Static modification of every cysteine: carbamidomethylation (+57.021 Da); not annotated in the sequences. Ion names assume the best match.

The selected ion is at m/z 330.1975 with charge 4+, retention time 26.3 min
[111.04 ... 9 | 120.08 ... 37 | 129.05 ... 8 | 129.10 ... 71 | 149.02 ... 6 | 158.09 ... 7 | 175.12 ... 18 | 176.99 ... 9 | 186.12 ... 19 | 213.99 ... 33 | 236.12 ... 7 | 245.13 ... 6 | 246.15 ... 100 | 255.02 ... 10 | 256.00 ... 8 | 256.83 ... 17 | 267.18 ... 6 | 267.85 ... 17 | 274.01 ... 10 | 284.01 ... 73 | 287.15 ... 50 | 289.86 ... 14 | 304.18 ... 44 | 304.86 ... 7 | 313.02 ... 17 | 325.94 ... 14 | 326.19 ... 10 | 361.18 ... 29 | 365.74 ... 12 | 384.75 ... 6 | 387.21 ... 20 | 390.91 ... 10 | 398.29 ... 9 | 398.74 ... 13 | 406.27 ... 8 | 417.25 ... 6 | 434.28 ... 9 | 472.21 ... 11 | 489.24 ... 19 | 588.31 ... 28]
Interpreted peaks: 120.08 is Imm-F, 158.09 is y(1)-NH3, 175.12 is y(1), 186.12 is int(KG), 236.12 is y(4)-H2O++, 246.15 is y(2), 287.15 is b(2)-NH3, 304.18 is b(2), 325.94 is parent-NH3++++, 326.19 is parent-NH3++++ isotope, 361.18 is y(3), 365.74 is b(6)++, 387.21 is y(7)++, 390.91 is y(10)+++, 398.29 is int(RIK), 406.27 is b(7)-H2O++, 472.21 is y(4)-NH3, 489.24 is y(4), 588.31 is y(5)
Peptide candidates:
1. FRIKGKVQDAR, 99%
PTMs: none
Formula: C58H100N20O15
Calculated monoisotopic mass: 1316.7677 Da
Mass error: -5.2 ppm
Share of listed intensity explained: 56%
Bonds covered: 8 of 10
Protein: Polymerase delta-interacting protein 3 (POLDIP3, Q9BY77)
Observed mass: 1316.761 Da

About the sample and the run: Biological source: Homo sapiens. Proteolysis was carried out with trypsin. Ions fragmented via HCD.